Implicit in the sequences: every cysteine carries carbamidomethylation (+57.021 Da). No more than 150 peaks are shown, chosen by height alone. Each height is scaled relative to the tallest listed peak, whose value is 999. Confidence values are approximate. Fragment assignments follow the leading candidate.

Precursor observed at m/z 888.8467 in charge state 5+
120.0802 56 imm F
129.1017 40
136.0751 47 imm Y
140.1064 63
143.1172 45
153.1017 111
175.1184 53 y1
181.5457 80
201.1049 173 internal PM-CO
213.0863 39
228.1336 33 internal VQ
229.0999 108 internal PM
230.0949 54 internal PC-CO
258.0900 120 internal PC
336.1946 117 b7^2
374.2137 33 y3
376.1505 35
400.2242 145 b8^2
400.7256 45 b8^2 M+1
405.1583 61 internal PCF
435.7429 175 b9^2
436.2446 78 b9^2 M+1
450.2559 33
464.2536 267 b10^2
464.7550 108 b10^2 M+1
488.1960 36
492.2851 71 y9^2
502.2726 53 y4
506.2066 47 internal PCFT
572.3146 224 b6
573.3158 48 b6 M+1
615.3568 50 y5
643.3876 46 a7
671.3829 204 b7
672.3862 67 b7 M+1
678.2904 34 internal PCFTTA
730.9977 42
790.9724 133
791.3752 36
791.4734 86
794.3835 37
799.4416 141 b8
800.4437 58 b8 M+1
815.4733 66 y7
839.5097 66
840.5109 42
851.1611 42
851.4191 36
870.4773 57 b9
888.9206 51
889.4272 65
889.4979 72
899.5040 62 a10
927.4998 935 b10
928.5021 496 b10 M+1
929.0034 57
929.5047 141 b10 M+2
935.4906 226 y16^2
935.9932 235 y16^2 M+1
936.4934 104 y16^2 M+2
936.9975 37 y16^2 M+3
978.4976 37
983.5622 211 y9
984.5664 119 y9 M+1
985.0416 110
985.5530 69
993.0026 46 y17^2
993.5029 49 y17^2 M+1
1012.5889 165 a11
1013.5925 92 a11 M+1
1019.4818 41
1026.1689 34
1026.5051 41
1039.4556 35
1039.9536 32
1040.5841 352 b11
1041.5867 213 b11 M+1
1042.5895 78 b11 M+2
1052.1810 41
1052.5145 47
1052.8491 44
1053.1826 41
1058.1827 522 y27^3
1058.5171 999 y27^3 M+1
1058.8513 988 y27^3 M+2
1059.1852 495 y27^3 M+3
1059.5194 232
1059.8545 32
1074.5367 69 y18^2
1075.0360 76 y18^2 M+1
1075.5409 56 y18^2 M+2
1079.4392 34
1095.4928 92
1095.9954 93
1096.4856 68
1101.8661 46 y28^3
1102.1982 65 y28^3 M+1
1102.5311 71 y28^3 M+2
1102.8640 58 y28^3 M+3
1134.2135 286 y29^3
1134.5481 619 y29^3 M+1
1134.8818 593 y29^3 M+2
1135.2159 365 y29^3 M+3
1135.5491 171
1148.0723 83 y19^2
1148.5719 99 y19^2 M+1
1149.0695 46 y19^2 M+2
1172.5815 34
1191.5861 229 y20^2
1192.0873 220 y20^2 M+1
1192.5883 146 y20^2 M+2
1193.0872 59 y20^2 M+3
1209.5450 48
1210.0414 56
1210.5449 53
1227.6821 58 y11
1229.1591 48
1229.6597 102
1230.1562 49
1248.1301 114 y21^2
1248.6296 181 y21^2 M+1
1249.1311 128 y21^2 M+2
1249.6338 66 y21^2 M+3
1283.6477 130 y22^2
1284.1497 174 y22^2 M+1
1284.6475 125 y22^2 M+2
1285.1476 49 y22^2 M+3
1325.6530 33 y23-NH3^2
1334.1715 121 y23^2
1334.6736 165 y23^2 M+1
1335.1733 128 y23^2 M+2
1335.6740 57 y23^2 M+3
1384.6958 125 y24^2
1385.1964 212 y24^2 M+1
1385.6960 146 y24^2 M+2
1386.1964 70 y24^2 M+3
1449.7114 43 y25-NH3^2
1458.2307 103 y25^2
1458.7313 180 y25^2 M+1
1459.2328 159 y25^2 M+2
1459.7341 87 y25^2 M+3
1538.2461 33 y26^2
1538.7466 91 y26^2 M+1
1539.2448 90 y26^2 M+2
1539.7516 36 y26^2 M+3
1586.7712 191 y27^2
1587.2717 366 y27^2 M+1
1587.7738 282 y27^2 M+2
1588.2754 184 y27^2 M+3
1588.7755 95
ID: RAVSTGVQAGIPMPCFTTALSFYDGYRHEMLPASLIQAQR [99%]
Precursor error: -0.1 ppm | Explained intensity: 85% | Protein match: 6-phosphogluconate dehydrogenase, decarboxylating (PGD, P52209) | Taxon: Homo sapiens | Order not fixed by the main ion series: R1-G6, G25-E29, M30-L31, P32-A33, S34-L35, A38-Q39

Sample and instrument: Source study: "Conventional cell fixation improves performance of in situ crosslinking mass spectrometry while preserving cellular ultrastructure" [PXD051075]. Species in the dataset: Escherichia coli and Homo sapiens. Conditions of this sample: strain: A549; material: cells; treatment: 4% formaldehyde fixation; dose: 1 mM labeling reagent; time: 30 min labeling; medium: Ham's F-12K with 10% FBS. Proteins were proteolysed with trypsin. Note that the data were acquired on Orbitrap Eclipse with HCD fragmentation.